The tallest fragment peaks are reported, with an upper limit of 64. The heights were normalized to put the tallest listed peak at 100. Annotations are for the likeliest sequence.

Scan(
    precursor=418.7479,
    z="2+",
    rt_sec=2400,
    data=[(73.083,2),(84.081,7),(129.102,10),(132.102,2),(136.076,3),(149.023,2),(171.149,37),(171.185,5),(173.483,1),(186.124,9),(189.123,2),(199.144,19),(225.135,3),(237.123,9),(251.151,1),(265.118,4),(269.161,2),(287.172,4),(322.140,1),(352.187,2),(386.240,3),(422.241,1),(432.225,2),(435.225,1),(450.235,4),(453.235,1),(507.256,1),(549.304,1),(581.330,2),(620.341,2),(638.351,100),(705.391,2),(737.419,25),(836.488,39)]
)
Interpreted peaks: 132.102: y_1 +L | 189.123: y_2 +G | 352.187: y_3 +Y | 453.235: y_4 +T | 581.330: y_5 +K | 638.351: y_6 +G | 737.419: y_7 +V | 199.144: b_2 +VV | 705.391: b_7 | 435.225: y_4-H2O | 620.341: y_6-H2O | 171.149: a_2 | 836.488: prec | 186.124: internal-GK | 237.123: internal-TY-CO | 265.118: internal-TY | 269.161: internal-GKT-H2O | 287.172: internal-GKT | 322.140: internal-TYG | 386.240: internal-VGKT | 450.235: internal-GKTY | 84.081: imm K-NH3 | 136.076: imm Y
Proposed sequence: VVGKTYGL
Assignment confidence: 0.99
Competing matches: none close
PTMs: none
Chemical formula: C39H65N9O11
Error: +1.1 ppm
Bond coverage: 7 of 7
Source protein: Serine-threonine kinase receptor-associated protein (STRAP, Q9Y3F4)
Location: 295-302
Order taken from the database: none

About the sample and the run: Species sampled: Homo sapiens. Sample details: run type: fraction series; strain: SK-N-MC expressing HLA-A*02:01; material: cells; health: Ewing sarcoma; treatment: untreated; extract: HLA class I peptides (bb7.2 immunoprecipitation); fraction: 5. Prep note: protease digestion skipped. Instrument | Orbitrap Fusion.